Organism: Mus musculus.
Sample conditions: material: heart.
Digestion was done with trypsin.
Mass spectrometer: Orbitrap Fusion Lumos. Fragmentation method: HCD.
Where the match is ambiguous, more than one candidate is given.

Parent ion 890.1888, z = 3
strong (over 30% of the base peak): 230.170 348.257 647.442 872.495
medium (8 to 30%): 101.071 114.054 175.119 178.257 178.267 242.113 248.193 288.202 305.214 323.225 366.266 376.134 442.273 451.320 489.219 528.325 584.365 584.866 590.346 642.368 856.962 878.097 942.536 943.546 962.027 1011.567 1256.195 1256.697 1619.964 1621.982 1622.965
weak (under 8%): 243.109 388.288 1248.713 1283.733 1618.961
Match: [Acetyl]-AQNPSNMEPLRK[TMTpro]PLVPVK[TMTpro] - 90%
PTMs: acetylation on the N-terminus, a TMTpro tag on K12 and a TMTpro tag on K18 | Chemical formula: C107[13C]14H204N28[15N]4O32S | Mass error: +2.0 ppm | Intensity explained: 25% | Residues the ladder does not order: N3-E8, P9-K12, P13-L14, P16-V17
Marked peaks:
y1 +K[TMTpro]: 451.320
y3 +PV: 647.442
y10²⁺: 878.097
b1 +[Acetyl]-A: 114.054
b2 +Q: 242.113
b12²⁺: 856.962
b14²⁺ +PL: 962.027
b15²⁺ +V: 1011.567
Q immonium: 101.071
intact tag: 305.214